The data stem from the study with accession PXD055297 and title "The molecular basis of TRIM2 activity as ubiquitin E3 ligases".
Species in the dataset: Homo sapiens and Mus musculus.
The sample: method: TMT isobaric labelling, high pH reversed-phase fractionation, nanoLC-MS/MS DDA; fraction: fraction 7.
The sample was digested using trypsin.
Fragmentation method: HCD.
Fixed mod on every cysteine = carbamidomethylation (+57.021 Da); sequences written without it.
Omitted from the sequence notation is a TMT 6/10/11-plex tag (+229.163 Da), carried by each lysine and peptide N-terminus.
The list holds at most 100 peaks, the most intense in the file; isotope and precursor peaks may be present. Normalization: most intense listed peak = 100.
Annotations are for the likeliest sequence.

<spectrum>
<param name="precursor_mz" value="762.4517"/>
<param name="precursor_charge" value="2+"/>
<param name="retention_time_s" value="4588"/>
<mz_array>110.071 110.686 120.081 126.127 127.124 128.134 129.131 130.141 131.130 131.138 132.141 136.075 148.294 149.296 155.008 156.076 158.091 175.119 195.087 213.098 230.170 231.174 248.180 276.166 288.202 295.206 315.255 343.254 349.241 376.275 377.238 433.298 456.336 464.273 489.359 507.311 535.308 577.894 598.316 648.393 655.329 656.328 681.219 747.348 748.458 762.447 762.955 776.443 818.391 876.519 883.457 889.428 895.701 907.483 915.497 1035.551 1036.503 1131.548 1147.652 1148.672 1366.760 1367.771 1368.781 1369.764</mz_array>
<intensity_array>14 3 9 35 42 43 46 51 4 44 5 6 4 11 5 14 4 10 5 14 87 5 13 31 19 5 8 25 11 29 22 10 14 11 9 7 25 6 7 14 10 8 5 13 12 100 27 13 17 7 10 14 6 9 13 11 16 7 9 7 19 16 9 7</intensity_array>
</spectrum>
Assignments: 376.275: y1+; 489.359: y2+; 748.458: y4+; 876.519: y5+; 1147.652: y8+; 377.238: b1+; 464.273: b2+; 535.308: b3+; 648.393: b4+; 776.443: b5+; 907.483: b6+; 1035.551: b7+; 349.241: a1+; 507.311: a3+; 120.081: immonium F; 230.170: tag ion; 126.127: tag reporter; 127.124: tag reporter; 128.134: tag reporter; 129.131: tag reporter; 130.141: tag reporter; 131.138: tag reporter; 132.141: tag reporter iso1; 231.174: tag ion iso1
Likeliest peptide: FSAIQMQLK (0.99)
Modifications: only the fixed ones; Formula: C64[13C]8H120N14[15N]2O17S; Mass error: -3.8 ppm; Explained intensity: 51%; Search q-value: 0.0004; Neutral mass: 1522.889 Da; Order not shown by the fragments: none